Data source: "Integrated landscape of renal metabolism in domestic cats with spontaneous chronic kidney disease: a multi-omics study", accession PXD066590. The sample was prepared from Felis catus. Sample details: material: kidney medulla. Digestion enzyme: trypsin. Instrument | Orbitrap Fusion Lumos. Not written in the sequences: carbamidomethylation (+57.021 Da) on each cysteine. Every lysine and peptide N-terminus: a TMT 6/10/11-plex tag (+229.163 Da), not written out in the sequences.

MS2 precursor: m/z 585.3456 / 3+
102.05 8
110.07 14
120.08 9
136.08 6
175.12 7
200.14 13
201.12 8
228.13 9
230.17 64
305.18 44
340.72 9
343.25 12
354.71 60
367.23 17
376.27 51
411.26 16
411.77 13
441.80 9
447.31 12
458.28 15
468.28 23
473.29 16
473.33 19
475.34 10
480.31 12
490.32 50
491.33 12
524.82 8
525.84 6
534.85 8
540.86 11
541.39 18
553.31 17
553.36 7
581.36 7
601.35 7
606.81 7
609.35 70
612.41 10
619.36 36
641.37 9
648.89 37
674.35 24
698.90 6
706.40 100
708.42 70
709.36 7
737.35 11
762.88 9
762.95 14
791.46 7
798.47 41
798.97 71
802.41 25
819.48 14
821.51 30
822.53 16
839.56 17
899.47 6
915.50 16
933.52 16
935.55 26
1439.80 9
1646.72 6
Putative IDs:
* HLEVLNLSENK | secure, 99%
Error: +0.6 ppm
Cleavages seen: 10 of 10
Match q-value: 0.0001
Protein match: Tubulin-specific chaperone E (TBCE, A0ABI7Z2Y4)
Residues: 180-190
Species: Felis catus
Order taken from the database: none
Peak annotations: 102.05 -> E immonium, 110.07 -> H immonium, 200.14 -> int(LN-CO), 201.12 -> int(LS), 228.13 -> int(LN), 230.17 -> cleaved tag, 305.18 -> b3++, 354.71 -> b4++, 367.23 -> b1+, 376.27 -> y1+, 411.26 -> b5++, 468.28 -> b6++, 473.29 -> y2-NH3+, 480.31 -> b2+, 490.32 -> y2+, 524.82 -> b7++, 581.36 -> a3+, 601.35 -> y3-H2O+, 609.35 -> b3+, 619.36 -> y3+, 706.40 -> y4+, 708.42 -> b4+, 819.48 -> y5+, 821.51 -> b5+, 933.52 -> y6+, 935.55 -> b6+
Likely co-fragmented peptide: LDSEQLPLRPK, 3+, precursor 585.36. Ions: 458.28 -> b2+, 473.33 -> y2+, 674.35 -> b4+, 802.41 -> b5+, 839.56 -> y5+, 915.50 -> b6+